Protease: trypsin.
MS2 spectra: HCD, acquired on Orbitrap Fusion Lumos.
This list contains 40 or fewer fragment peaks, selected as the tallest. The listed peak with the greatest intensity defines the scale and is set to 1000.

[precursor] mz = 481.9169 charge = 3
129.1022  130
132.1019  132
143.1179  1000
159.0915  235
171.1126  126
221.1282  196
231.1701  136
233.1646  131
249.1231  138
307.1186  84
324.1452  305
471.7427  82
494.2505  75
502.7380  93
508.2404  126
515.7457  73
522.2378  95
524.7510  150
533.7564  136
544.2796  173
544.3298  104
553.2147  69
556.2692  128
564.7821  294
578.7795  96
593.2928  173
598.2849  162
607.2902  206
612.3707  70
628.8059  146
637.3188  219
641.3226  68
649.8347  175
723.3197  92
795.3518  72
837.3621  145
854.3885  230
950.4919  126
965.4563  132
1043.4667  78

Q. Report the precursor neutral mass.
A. It comes to 1442.729 Da, via (m/z − 1.00728) × 3.

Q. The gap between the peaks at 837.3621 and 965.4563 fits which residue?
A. A difference of 128.0942 is observed; it matches lysine (K), residue mass 128.0950.

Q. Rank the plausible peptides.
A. GIWHNDNKTFLV
Certainty: 99%

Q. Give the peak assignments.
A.
ion	m/z
a2+	143.1179
imm W	159.0915
b2+	171.1126
int. TF-CO	221.1282
y2+	231.1701
int. TF	249.1231
int. WH	324.1452
b4+	494.2505
b9-H2O++	524.7510
b9++	533.7564
y9++	544.2796
int. WHND	553.2147
b10-H2O++	598.2849
b10++	607.2902
y10-NH3++	628.8059
y10++	637.3188
b6+	723.3197
b7+	837.3621
y8+	950.4919
b8+	965.4563

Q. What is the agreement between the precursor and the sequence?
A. The calculated m/z equals 481.9175; accordingly, the error equals -1.2 ppm.

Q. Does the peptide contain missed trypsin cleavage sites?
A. Uncut after K8; total 1.

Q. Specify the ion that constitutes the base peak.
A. It is a2+ at m/z 143.1179: the first 2 residues (GI), charge 1+, minus CO.